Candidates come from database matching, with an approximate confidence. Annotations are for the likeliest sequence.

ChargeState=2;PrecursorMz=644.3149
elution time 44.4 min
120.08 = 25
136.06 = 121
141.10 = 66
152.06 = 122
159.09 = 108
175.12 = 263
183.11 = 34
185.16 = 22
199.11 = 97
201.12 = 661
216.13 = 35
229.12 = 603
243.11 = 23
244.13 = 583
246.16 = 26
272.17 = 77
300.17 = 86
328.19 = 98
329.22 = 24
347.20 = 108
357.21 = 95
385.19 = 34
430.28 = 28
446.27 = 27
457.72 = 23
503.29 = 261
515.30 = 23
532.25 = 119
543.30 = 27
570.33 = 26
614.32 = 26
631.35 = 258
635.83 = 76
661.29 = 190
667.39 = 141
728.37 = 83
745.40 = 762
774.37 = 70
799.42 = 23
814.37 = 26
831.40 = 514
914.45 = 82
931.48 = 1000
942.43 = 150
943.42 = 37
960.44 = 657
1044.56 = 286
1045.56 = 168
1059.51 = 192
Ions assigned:
175.12: y1
201.12: a2
229.12: b2
243.11: NQ internal
328.19: b3
532.25: y4
661.29: y5
814.37: y7-NH3
831.40: y7
942.43: y8-H2O
943.42: y8-NH3
960.44: y8
1059.51: y9
Best match: DLVEGLENQDR
Confidence: 99%
Modified residues: none
Molecular formula: C52H86N16O22
Theoretical neutral mass: 1286.6103 Da
Backbone bonds with an ion: 6 of 10
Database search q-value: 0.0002
From protein: UvrABC system protein B (uvrB, Q57C02)
Protein's organism: Brucella abortus
Likely also present: SGVLWNQGVTAR, 2+, precursor 644.35. Ions: b3 244.13, y2 246.16, y3 347.20, b4 357.21, y4 446.27, y5 503.29, b5 543.30, y6 631.35, y7 745.40, y8 931.48, y9 1044.56

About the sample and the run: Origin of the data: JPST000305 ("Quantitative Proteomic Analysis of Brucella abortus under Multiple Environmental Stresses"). Species: Brucella abortus. Recorded for this sample: strain: 104-M; material: cells. Cleaved with trypsin. Recorded on Q Exactive.